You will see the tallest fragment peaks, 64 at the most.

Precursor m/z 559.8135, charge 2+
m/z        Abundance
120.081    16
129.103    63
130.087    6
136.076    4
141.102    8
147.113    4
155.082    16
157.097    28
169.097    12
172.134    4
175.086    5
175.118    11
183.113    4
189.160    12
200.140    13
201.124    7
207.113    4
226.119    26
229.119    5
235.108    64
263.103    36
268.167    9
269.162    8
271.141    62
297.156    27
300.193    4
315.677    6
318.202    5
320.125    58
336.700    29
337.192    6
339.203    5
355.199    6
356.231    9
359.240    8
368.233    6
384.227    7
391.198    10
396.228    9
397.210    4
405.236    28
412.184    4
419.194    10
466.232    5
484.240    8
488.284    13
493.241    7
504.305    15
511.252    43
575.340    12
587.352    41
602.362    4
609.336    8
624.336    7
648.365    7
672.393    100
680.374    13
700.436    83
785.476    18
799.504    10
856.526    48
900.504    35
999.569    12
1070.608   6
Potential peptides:
1. DFGVIVEALR (prob. 99%)
Mods: none | Molecular formula: C51H83N13O15 | Monoisotopic mass: 1117.6132 Da | Matched intensity: 35% | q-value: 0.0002
What each peak is:
- y(1), 175.118
- y(3), 359.240
- y(4), 488.284
- y(5), 587.352
- y(6), 700.436
- y(7), 799.504
- y(8), 856.526
- b(2), 263.103
- b(3), 320.125
- b(4), 419.194
- a(2), 235.108
- a(4), 391.198
- Imm-F, 120.081

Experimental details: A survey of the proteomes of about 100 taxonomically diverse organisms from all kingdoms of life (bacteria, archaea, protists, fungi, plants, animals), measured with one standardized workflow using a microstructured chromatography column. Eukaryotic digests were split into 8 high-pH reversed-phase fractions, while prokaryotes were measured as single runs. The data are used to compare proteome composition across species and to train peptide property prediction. The sample: organism: Gallus gallus; fraction: high-pH fraction 7. The proteins had been digested by trypsin. Acquired on Q Exactive with HCD.